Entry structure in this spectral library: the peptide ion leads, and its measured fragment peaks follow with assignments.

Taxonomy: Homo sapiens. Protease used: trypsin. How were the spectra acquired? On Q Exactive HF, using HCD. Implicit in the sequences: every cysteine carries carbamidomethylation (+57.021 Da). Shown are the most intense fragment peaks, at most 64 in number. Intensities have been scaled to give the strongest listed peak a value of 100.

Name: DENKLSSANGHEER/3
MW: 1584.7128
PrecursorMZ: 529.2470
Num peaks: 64
110.072 32 immonium H
120.081 7
129.102 100
130.086 8
136.076 19
147.113 14
175.119 65 y1
181.061 7
187.108 11
217.082 17 a2
223.155 9
226.119 12
240.134 10
243.146 7
244.166 14
245.077 14 b2
251.151 11
258.145 9
272.172 12
285.636 7 y4²⁺
299.139 7
301.187 8
302.191 8
304.161 10 y2
314.145 7 y5²⁺
315.204 16
322.188 11
371.167 7 y6²⁺
433.204 13 y3
450.207 8 y8²⁺
464.259 10
464.747 25
468.250 11
476.786 16
485.217 8
493.719 21 y9²⁺
496.737 6
510.725 6
511.260 18
512.244 11
512.314 10
519.793 17
520.288 20
521.268 19
523.573 16 p-NH3³⁺
550.259 9 y10²⁺
570.265 10 y4
614.310 8 y11²⁺
619.283 7
627.284 18 y5
682.388 6
683.372 8
684.368 9
714.394 10
732.341 12
741.329 16 y6
781.377 6
787.387 6
812.363 10 y7
825.398 16
831.428 16
899.391 7 y8
928.483 37
986.425 9 y9
Match probability: 0.99

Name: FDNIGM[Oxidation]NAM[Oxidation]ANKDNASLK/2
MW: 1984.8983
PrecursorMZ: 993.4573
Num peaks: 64
147.113 8 y1
175.119 9
200.139 6
260.197 7 y2
263.101 8 b2
272.172 20
347.230 12 y3
377.146 31 b3
418.265 6 y4
462.236 15 a4
490.228 4 b4
532.312 12 y5
647.333 12 y6
716.844 12 y14-CH4SO²⁺
748.844 5 y14²⁺
749.339 6 y14²⁺ 13C
770.341 4
773.386 5 y15-CH4SO²⁺
775.427 6 y7
785.331 5
798.913 4
805.380 5 y15²⁺
830.411 9
847.579 4
862.390 8
862.912 9
863.435 9
869.433 7
879.377 4 b8
888.421 5
889.482 9 y8
890.471 5
912.431 5
920.459 6
920.944 8
922.424 7
924.907 4
929.464 27
932.488 8
932.979 15
941.488 100
952.451 5
952.952 11
953.438 10
960.519 14 y9
961.461 54 p-CH4SO²⁺
975.475 6
976.466 13
977.452 7
984.450 7 p-H2O²⁺
984.943 20 p-NH3²⁺
1043.554 9 y10-CH4SO
1107.550 9 y10
1114.581 5 y11-CH4SO
1178.577 9 y11
1228.619 6
1292.628 10 y12
1368.687 9
1369.662 6
1375.660 6 y13-CH4SO
1415.656 6
1432.694 20 y14-CH4SO
1496.685 12 y14
1707.879 4
Match probability: 0.99

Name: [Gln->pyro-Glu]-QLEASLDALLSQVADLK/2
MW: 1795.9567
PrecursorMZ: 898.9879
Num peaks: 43
129.102 30 y1-H2O
130.086 27 y1-NH3
133.086 40
136.076 23
147.113 33 y1
175.119 25
186.123 37
197.128 19 a2
201.088 24 int. EA
201.124 28 int. SL
225.123 46 b2
260.198 30 y2
260.498 20
342.175 23
354.169 90 b3
375.221 24 y3
387.188 24 int. ASLD
413.215 45
425.201 83 b4
446.260 31 y4
494.226 79 b5-H2O
512.234 43 b5
607.312 22 b6-H2O
643.188 16
731.283 19
740.342 46 b7
760.422 100 y7
761.415 44
811.382 44 b8
870.852 19
873.503 91 y8
986.581 44 y9
987.585 45 y9 13C
1029.593 27
1057.619 52 y10
1142.677 35
1172.650 72 y11
1174.645 25
1198.560 31
1272.720 26
1285.739 41 y12
1372.764 30 y13
1384.792 31
Match probability: 0.99

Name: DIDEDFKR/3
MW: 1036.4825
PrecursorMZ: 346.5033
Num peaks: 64
72.081 18
74.061 6
84.045 9 immonium E-H2O
84.081 15 immonium K-NH3
86.097 100 immonium L/I
87.056 2
88.040 8 a1
101.071 3
102.055 3 immonium E
104.053 3
110.072 11
112.087 3 immonium R-NH3
115.087 6
120.081 14 immonium F
129.102 18
130.086 6
136.076 7
141.102 11
143.082 3
143.118 3
147.113 14
156.102 3
157.134 6
158.093 4 y1-NH3
159.091 7
173.128 23
175.119 24 y1
183.113 3
185.165 10
197.129 5
201.123 29 a2
213.161 3
217.082 8
225.645 7 y3²⁺
233.092 2
241.129 3
245.076 3
246.632 5
248.162 3
252.110 2
272.176 4
276.167 18
288.203 4
303.174 7
303.214 3 y2
337.686 3
338.675 5 y5-H2O²⁺
391.194 7
401.288 3
405.193 9 y6²⁺
409.220 3
418.219 4
419.203 4
450.284 3 y3
475.231 14
476.282 2
477.287 7
478.289 9
507.306 6
520.251 3
549.261 5
565.310 6 y4
577.271 6
578.344 3
Match probability: 0.95